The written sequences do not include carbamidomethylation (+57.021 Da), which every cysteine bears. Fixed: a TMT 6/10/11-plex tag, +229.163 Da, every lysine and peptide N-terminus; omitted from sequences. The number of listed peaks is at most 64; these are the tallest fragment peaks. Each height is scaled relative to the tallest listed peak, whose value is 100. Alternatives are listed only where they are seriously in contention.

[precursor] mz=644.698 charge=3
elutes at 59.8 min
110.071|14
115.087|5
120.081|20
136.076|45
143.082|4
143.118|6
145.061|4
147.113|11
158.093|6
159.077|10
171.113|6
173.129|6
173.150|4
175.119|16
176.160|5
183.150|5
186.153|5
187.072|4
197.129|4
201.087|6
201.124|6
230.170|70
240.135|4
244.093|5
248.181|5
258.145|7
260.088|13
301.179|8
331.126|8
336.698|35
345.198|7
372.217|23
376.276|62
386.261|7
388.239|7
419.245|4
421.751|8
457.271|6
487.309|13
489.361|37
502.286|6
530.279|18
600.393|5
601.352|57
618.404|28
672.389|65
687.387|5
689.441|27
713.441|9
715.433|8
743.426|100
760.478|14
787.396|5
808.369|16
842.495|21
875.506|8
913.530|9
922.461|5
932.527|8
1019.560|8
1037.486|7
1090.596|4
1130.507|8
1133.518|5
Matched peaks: 376.276 = y1; 489.361 = y2; 618.404 = y3; 689.441 = y4; 760.478 = y5; 875.506 = y6; 932.527 = y7; 1019.560 = y8; 1090.596 = y9; 388.239 = b2; 487.309 = b3; 601.352 = b4; 672.389 = b5; 743.426 = b6; 842.495 = b7; 913.530 = b8; 600.393 = y3-H2O; 715.433 = a6; 115.087 = int AA-CO; 143.082 = int AA; 143.118 = int AV-CO; 145.061 = int SG; 159.077 = int AS; 171.113 = int AV; 187.072 = int DA; 201.087 = int AE; 240.135 = int VAS-H2O; 244.093 = int GDA; 258.145 = int VAS; 260.088 = int SGD; 331.126 = int ASGD; 230.170 = tag ion
Best candidate: ASVNAAVASGDAAEIK
Confidence in the match: 99%
Modified residues: only the fixed ones | Elemental formula: C77[13C]8H144N20[15N]2O28 | Intensity explained: 66% | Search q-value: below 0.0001

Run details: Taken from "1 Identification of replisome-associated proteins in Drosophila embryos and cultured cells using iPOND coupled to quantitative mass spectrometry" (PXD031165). The sample was taken from Drosophila melanogaster. The sample: extract: iPOND streptavidin pull-down of EdU-labelled nascent chromatin; multiplexed conditions: EdU pulse and thymidine chase replicates. Proteolysis: trypsin. The technique used to fragment the peptides was HCD.